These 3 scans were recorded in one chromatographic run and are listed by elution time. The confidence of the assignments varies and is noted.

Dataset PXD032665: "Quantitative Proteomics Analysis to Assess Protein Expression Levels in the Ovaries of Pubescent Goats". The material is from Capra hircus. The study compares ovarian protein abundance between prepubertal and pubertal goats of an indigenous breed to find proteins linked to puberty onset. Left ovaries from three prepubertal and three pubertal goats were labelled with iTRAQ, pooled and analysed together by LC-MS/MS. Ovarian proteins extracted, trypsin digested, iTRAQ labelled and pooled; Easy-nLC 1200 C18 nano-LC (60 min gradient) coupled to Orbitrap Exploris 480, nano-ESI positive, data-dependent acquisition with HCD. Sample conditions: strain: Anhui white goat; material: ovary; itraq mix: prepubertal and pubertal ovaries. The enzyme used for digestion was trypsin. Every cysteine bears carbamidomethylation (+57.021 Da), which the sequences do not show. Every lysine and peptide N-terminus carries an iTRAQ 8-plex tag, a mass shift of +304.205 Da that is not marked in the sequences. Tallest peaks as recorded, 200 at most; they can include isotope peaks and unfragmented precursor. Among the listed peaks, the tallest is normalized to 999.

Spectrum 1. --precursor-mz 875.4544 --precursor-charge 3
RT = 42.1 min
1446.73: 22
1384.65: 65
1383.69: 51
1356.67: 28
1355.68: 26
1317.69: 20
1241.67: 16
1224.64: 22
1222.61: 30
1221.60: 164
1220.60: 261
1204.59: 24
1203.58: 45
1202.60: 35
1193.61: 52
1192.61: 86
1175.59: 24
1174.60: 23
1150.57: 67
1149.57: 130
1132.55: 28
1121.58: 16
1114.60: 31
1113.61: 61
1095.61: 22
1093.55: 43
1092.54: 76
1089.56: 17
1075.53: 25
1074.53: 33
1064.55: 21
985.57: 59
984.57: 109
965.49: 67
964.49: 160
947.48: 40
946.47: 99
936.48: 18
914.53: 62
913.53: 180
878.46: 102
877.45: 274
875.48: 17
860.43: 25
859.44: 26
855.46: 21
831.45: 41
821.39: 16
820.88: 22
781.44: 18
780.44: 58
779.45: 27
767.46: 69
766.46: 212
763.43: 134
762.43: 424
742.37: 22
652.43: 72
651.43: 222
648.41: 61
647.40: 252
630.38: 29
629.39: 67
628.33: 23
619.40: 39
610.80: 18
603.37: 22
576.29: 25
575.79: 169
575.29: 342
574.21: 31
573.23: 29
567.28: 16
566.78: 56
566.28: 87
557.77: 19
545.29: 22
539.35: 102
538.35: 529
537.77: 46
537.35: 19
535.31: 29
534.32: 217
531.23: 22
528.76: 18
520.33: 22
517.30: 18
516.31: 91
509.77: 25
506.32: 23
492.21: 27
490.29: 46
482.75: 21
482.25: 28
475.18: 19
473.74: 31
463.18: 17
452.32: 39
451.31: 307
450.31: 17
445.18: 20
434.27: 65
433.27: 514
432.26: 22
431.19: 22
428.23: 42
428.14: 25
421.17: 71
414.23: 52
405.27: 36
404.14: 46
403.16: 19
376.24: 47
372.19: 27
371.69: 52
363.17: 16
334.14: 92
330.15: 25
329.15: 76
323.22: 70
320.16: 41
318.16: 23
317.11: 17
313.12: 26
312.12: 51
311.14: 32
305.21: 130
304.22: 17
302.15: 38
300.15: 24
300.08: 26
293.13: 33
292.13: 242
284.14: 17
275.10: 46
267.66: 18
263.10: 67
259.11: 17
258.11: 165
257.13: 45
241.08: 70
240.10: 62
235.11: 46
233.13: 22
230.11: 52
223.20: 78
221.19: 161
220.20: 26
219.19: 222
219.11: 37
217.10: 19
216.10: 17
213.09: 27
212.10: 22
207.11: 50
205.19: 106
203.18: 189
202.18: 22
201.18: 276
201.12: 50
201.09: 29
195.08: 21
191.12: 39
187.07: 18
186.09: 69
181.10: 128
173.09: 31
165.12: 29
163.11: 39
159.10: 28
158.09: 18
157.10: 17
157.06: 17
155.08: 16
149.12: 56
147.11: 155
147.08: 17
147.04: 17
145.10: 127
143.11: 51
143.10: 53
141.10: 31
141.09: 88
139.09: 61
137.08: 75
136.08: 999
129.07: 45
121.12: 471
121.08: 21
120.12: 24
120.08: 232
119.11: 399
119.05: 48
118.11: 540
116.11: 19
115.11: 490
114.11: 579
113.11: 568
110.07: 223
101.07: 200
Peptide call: QTIDN[Deamidated]SQGAYQEAFDISK
Certainty: fairly confident, 90%
Ions assigned:
451.31 y1 +K
538.35 y2 +S
651.43 y3 +I
766.46 y4 +D
913.53 y5 +F
984.57 y6 +A
1113.61 y7 +E
1241.67 y8 +Q
433.27 b1 +Q
534.32 b2 +T
647.40 b3 +I
762.43 b4 +D
877.45 b5 +N[Deamidated]
964.49 b6 +S
1092.54 b7 +Q
1149.57 b8 +G
1220.60 b9 +A
520.33 y2-H2O
1095.61 y7-H2O
1224.64 y8-NH3
516.31 b2-H2O
629.39 b3-H2O
859.44 b5-H2O
860.43 b5-NH3
946.47 b6-H2O
1074.53 b7-H2O
1132.55 b8-NH3
1202.60 b9-H2O
1203.58 b9-NH3
405.27 a1
506.32 a2
619.40 a3
1064.55 a7
1192.61 a9
129.07 int(GA)
158.09 int(QG-CO)
173.09 int(EA-CO)
186.09 int(QG)
191.12 int(AF-CO)
201.09 int(EA)
201.12 int(IS)
207.11 int(AY-CO)
216.10 int(SQ)
219.11 int(AF)
230.11 int(QE-CO)
235.11 int(AY)
240.10 int(QE-H2O)
257.13 int(QGA)
258.11 int(QE)
263.10 int(FD)
292.13 int(YQ)
311.14 int(QEA-H2O)
329.15 int(QEA)
334.14 int(AFD)
363.17 int(AYQ)
403.16 int(YQE-H2O)
421.17 int(YQE)
463.18 int(EAFD)
101.07 immonium Q
136.08 immonium Y
305.21 intact tag
113.11 reporter
114.11 reporter
115.11 reporter
116.11 reporter
118.11 reporter
119.11 reporter
120.12 reporter
121.12 reporter
137.08 immonium Y M+1
259.11 int(QE) M+1
293.13 int(YQ) M+1
330.15 int(QEA) M+1
434.27 b1 M+1
452.32 y1 M+1
539.35 y2 M+1
652.43 y3 M+1
763.43 b4 M+1
767.46 y4 M+1
878.46 b5 M+1
914.53 y5 M+1
947.48 b6-H2O M+1
965.49 b6 M+1
985.57 y6 M+1
1075.53 b7-H2O M+1
1093.55 b7 M+1
1114.60 y7 M+1
1150.57 b8 M+1
1193.61 a9 M+1
1204.59 b9-NH3 M+1
1221.60 b9 M+1
1222.61 b9 M+2

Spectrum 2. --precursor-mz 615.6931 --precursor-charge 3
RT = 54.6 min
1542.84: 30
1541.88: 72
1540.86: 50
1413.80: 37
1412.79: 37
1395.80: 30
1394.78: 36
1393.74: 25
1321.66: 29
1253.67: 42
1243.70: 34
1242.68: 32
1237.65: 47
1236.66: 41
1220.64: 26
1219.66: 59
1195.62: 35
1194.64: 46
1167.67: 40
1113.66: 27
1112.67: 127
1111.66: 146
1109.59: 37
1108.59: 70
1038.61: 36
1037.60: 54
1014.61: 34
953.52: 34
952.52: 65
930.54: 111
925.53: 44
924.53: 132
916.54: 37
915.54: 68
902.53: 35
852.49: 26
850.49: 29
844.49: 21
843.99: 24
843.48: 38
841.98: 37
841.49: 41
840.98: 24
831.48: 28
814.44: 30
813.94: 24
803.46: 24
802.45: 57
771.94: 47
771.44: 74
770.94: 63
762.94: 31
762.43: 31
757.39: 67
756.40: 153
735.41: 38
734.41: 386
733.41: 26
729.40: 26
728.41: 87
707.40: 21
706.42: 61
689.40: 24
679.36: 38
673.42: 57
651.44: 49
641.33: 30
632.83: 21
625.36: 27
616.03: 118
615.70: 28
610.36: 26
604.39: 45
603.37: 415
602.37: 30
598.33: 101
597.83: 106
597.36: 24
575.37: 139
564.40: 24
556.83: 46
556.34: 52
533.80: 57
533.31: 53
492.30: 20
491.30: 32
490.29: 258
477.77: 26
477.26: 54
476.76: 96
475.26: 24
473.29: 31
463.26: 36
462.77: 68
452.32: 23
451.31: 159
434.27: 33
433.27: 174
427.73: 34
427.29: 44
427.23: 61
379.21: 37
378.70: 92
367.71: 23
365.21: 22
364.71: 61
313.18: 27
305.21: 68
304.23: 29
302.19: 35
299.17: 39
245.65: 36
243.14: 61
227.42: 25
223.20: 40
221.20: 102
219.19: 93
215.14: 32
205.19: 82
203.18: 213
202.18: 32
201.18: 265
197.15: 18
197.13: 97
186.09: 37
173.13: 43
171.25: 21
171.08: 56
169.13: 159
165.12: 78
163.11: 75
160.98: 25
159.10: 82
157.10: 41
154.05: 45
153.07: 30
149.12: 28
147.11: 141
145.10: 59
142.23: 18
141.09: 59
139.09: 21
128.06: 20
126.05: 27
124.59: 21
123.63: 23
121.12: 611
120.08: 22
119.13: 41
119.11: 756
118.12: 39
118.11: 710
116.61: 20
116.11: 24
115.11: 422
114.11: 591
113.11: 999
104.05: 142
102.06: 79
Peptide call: QGLMPVLESLK plus a sodium ion in place of a proton (+21.982 Da), site not determined
Certainty: fairly confident, 90%
Ions assigned:
451.31 y1 +K
564.40 y2 +L
651.44 y3 +S
802.45 y4 +E[Cation:Na]
915.54 y5 +L
1014.61 y6 +V
1111.66 y7 +P
556.34 y7^2
1242.68 y8 +M
1412.79 y10 +GL
433.27 b1 +Q
490.29 b2 +G
603.37 b3 +L
734.41 b4 +M
831.48 b5 +P
930.54 b6 +V
1194.64 b8 +LE[Cation:Na]
1394.78 b10 +SL
814.44 b5-NH3
575.37 a3
706.42 a4
104.05 immonium M
305.21 intact tag
113.11 reporter
114.11 reporter
115.11 reporter
116.11 reporter
118.11 reporter
118.12 reporter
119.11 reporter
121.12 reporter
434.27 b1 M+1
452.32 y1 M+1
491.30 b2 M+1
492.30 b2 M+2
735.41 b4 M+1
803.46 y4 M+1
916.54 y5 M+1
1112.67 y7 M+1
1413.80 y10 M+1

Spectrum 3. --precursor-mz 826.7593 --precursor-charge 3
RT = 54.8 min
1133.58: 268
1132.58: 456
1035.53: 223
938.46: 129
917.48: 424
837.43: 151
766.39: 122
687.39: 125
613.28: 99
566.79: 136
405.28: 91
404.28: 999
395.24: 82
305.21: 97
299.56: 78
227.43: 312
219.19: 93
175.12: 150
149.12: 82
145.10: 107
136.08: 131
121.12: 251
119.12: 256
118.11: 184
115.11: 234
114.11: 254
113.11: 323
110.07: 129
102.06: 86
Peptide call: VPADTEVVCAPPTAYID[Dehydrated]FAR
Certainty: doubtful, 35%
Ions assigned:
175.12 y1 +R
766.39 y6
837.43 y7 +A
938.46 y8 +T
1035.53 y9 +P
1132.58 y10 +P
566.79 y10^2
404.28 b1 +V
687.39 b4 +PAD
917.48 b6 +TE
102.06 immonium E
136.08 immonium Y
113.11 reporter
114.11 reporter
115.11 reporter
118.11 reporter
119.12 reporter
121.12 reporter
405.28 b1 M+1
1133.58 y10 M+1